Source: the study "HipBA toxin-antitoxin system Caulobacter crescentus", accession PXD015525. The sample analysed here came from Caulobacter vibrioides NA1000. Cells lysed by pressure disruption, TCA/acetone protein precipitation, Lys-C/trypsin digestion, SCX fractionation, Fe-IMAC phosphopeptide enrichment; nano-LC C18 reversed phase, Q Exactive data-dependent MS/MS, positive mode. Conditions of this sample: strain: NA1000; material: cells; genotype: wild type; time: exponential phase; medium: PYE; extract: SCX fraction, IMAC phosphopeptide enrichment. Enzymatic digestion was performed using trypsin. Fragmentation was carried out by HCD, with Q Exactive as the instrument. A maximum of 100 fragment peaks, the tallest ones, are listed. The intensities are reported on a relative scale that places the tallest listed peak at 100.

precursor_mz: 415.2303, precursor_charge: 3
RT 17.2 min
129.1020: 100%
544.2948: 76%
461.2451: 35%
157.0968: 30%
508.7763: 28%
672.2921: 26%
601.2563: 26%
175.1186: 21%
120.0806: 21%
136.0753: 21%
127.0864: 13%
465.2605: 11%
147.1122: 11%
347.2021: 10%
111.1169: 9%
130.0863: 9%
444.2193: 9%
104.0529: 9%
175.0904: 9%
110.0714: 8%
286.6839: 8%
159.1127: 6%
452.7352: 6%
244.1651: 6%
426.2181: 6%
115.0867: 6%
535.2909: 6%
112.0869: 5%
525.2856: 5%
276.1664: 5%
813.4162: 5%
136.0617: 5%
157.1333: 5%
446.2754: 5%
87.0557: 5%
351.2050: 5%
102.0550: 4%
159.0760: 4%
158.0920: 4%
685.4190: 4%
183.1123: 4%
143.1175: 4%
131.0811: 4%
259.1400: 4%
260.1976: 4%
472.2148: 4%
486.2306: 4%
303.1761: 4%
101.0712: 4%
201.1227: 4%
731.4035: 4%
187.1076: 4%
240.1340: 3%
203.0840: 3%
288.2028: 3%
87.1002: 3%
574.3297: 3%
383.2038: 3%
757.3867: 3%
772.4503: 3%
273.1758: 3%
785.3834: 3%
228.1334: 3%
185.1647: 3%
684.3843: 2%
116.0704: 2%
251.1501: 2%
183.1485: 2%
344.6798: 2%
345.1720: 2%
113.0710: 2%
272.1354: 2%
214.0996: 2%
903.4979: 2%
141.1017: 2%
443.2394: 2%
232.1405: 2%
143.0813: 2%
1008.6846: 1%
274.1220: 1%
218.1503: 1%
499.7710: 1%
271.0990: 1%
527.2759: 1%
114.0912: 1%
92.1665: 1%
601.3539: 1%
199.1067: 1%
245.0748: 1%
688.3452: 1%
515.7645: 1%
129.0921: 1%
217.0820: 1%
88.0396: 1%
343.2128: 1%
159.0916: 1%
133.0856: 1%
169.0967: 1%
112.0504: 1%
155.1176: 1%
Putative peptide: GVASVEELRAGR [99%]
Calculated monoisotopic mass: 1242.6680 Da
Precursor mass error: +0.8 ppm
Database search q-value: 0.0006
Protein: DNA gyrase subunit A (gyrA, A0A0H3C8L4)
Position in protein: 253-264
Neutral mass: 1242.669 Da
Assignments: 129.1020 (a2) | 544.2948 (y10²⁺) | 157.0968 (b2) | 508.7763 (y9²⁺) | 175.1186 (y1) | 465.2605 (y8²⁺) | 286.6839 (y5²⁺) | 159.1127 (int SV-CO) | 112.0869 (imm. R-NH3) | 813.4162 (y7-NH3) | 351.2050 (y6²⁺) | 102.0550 (imm. E) | 159.0760 (int AS) | 158.0920 (y1-NH3) | 131.0811 (int AS-CO) | 303.1761 (y3) | 187.1076 (int SV) | 228.1334 (b3) | 232.1405 (y2) | 499.7710 (y9-H2O²⁺) | 169.0967 (int SV-H2O)
Likely also present: DRVDDALNATR, charge 3, m/z 415.88; its peaks: 272.1354 (b2) | 276.1664 (y2) | 347.2021 (y3) | 461.2451 (y4) | 486.2306 (b4) | 574.3297 (y5) | 601.2563 (b5) | 672.2921 (b6)